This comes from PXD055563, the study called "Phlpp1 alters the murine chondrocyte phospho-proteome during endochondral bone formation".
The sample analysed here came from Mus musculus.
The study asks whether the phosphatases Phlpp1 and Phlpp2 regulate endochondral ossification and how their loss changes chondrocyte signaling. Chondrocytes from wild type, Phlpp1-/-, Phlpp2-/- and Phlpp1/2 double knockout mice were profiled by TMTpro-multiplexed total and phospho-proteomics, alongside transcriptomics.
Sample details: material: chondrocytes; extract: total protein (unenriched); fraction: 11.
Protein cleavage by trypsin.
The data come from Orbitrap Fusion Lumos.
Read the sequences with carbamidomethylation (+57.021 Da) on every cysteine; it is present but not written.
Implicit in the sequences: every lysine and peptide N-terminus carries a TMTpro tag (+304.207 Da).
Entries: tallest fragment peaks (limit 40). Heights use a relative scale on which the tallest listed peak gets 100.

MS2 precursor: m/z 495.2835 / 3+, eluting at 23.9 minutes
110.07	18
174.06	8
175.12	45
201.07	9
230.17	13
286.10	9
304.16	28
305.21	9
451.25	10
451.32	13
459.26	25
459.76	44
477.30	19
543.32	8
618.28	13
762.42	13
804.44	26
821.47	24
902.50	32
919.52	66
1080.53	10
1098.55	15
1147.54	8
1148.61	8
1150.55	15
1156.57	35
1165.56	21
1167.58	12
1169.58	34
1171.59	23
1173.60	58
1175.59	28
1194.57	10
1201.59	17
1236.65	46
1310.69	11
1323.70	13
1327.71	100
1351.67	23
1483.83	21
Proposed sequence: KEQGEER
Certainty: 90%
Mods: only the fixed ones
Molecular formula: C50[13C]14H108N14[15N]4O21
Theoretical neutral mass: 1482.8288 Da
Error: -0.1 ppm
Bond coverage: 3 of 6
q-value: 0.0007
Observed mass: 1482.829 Da
Stretches of unproven order: K1-E2, Q3-E5
Fragment ions:
mz,ion
175.12,y1
304.16,y2
305.21,cleaved tag
618.28,y5
1483.83,precursor